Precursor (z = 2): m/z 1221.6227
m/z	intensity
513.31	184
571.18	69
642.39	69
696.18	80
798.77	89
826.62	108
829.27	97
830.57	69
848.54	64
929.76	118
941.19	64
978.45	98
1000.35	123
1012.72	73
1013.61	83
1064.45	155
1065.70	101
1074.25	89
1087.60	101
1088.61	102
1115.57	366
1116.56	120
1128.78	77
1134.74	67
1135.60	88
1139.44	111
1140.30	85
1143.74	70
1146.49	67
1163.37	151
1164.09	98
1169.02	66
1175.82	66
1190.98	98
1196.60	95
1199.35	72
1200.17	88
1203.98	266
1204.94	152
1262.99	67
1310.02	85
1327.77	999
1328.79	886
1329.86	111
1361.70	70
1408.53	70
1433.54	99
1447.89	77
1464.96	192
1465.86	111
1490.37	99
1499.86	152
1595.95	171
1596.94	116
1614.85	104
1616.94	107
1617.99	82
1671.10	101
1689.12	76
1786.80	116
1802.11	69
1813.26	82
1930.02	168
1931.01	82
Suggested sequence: GVWIEFDMHPAFSVALEPQLR
Reliability: almost certain, 99%
Molecular formula: C114H168N28O30S
Calculated monoisotopic mass: 2441.2202 Da
Matched intensity: 54%
Cleavages seen: 9 of 20
From protein: Uncharacterized protein (Tb06.4M18.330, Q584U8)
Precursor neutral mass: 2441.231 Da
Order taken from the database: G1-V2, W3-E5, F6-D7, P10-F12, S13-V14, A15-L16, P18-R21
Annotation:
| m/z | ion |
|---|---|
| 513.31 | y4 |
| 642.39 | y5 |
| 798.77 | y14++ |
| 826.62 | y7 |
| 929.76 | y16++ |
| 978.45 | b8 |
| 1012.72 | y9 |
| 1087.60 | a9 |
| 1115.57 | b9 |
| 1116.56 | b9 isotope |
| 1143.74 | y19++ |
| 1327.77 | y12 |
| 1328.79 | y12 isotope |
| 1447.89 | y13-NH3 |
| 1464.96 | y13 |
| 1465.86 | y13 isotope |
| 1499.86 | b13-H2O |
| 1595.95 | y14 |
| 1596.94 | y14 isotope |
| 1616.94 | b14 |
| 1617.99 | b14 isotope |
| 1930.02 | b17 |
| 1931.01 | b17 isotope |

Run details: Sample: Trypanosoma brucei brucei TREU927. Sample details: strain: TREU927; material: affinity-purified mitoribosomal small subunit assembly intermediate. Proteolysis was carried out with trypsin. The instrument used was LTQ Orbitrap Elite. Fragment masses are of low resolution, good to about 0.5 m/z.